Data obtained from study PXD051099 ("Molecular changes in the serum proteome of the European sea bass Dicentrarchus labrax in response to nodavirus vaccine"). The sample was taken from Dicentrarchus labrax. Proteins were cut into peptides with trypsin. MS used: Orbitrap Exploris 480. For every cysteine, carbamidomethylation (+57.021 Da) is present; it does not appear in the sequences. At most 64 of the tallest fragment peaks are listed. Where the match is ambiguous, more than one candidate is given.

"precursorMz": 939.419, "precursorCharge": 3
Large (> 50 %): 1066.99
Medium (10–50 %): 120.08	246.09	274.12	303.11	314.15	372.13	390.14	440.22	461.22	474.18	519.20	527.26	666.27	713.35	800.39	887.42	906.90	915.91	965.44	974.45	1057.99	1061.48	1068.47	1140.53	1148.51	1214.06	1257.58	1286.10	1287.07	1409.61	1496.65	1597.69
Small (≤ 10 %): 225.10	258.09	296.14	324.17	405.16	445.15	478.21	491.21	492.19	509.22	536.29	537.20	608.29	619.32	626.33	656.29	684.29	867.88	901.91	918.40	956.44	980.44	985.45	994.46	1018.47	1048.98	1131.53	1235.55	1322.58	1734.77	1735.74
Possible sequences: {"GGMGSFFPSLTHTSSSSSSSSSSVSHVGGA": 0.99}
PTMs: none
Molecular formula: C116H178N34O46S
Calculated mass: 2815.2355 Da
Intensity explained: 71%
Taxon: Dicentrarchus labrax
Specificity: one end was not made by the enzyme
Stretches of unproven order: G1-M3, S9-L10, H26-A30
Assignments:
  440.22 y5
  527.26 y6
  626.33 y7
  713.35 y8
  800.39 y9
  887.42 y10
  974.45 y11
  1061.48 y12
  1148.51 y13
  1235.55 y14
  1322.58 y15
  1409.61 y16
  1496.65 y17
  1597.69 y18
  1734.77 y19
  867.88 y19++
  918.40 y20++
  1018.47 y22++
  1066.99 y23++
  1140.53 y24++
  1214.06 y25++
  1257.58 y26++
  1286.10 y27++
  246.09 b3
  303.11 b4
  390.14 b5
  537.20 b6
  684.29 b7
  956.44 y11-H2O
  1057.99 y23-H2O++
  1131.53 y24-H2O++
  372.13 b5-H2O
  519.20 b6-H2O
  666.27 b7-H2O
  509.22 a6
  656.29 a7
  225.10 int(SH)
  324.17 int(VSH)
  120.08 imm(F)